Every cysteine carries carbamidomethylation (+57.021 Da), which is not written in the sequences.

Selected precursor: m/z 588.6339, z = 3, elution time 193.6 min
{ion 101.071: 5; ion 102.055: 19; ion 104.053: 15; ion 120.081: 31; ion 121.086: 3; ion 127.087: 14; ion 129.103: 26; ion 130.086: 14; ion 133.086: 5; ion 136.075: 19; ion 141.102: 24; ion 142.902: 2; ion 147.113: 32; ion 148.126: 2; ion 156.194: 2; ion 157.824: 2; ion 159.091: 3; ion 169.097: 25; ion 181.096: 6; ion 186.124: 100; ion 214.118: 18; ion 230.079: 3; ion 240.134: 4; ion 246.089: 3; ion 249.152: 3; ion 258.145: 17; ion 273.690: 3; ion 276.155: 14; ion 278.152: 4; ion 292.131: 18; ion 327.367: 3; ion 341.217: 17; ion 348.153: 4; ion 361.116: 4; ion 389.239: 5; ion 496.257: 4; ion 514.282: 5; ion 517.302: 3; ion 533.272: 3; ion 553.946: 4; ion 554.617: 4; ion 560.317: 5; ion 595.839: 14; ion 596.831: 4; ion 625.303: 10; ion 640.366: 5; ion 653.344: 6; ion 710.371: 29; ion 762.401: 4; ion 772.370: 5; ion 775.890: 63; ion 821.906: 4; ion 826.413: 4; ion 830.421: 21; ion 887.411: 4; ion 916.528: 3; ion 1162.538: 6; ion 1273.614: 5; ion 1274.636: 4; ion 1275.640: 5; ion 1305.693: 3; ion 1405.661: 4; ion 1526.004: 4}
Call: NVMNDAWRLFQLEK
Estimated probability: 99%
Precursor error: -1.5 ppm | Explained intensity: 62% | Observed mass: 1762.880 Da | Residues whose order the peaks leave open: N1-V2, W7-F10
Fragment ions: 147.11 [y1]; 276.16 [y2]; 389.24 [y3]; 517.30 [y4]; 560.32 [y8²⁺]; 595.84 [y9²⁺]; 1305.69 [y10]; 653.34 [y10²⁺]; 710.37 [y11²⁺]; 775.89 [y12²⁺]; 214.12 [b2]; 129.10 [y1-H2O]; 130.09 [y1-NH3]; 258.15 [y2-H2O]; 916.53 [y7-NH3]; 186.12 [a2]; 230.08 [int(ND)]; 246.09 [int(MN)]; 361.12 [int(MND)]; 101.07 [imm Q]; 102.06 [imm E]; 104.05 [imm M]; 120.08 [imm F]; 159.09 [imm W]; 121.09 [imm F isotope]

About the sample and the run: The analysed material came from Homo sapiens. Sample conditions: method: Q Exactive, LC-MS/MS. The protease here was trypsin. Fragmentation by HCD.